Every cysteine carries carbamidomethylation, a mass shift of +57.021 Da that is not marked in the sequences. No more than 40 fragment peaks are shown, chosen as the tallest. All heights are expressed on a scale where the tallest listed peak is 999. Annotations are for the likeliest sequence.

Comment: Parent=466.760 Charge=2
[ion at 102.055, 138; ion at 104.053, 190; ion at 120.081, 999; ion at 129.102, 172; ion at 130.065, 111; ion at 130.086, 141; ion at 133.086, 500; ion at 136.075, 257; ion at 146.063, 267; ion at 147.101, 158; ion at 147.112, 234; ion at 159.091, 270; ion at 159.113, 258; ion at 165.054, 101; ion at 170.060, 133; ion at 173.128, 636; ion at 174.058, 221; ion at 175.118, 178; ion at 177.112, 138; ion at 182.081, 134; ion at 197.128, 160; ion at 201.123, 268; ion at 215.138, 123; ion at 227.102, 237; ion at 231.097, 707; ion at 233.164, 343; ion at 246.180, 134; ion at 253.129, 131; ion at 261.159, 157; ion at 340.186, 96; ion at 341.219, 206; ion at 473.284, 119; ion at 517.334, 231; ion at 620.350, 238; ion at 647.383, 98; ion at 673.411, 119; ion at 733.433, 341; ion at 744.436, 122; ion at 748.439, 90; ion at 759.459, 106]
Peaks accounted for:
m/z 102.055: imm E
m/z 104.053: imm M
m/z 129.102: y1-18
m/z 130.086: y1-17
m/z 146.063: a1
m/z 147.112: y1
m/z 174.058: b1
m/z 215.138: y4-17^2+
m/z 246.180: y2
m/z 517.334: y5
m/z 759.459: y7
Peptide call: [Acetyl]-MEIATVVK, 99%
Elemental formula: C41H73N9O13S; Calculated mass: 931.5049 Da; Explained intensity: 21%; Bond coverage: 4 of 7; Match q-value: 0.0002; Precursor neutral mass: 931.505 Da

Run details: The sample analysed here came from Arabidopsis thaliana. Sample conditions: material: anthers; time: flower stage 12-15; genotype: wild type; extract: anti-FLAG immunoprecipitation. The digest was prepared with trypsin. MS2 spectra: HCD, acquired on LTQ.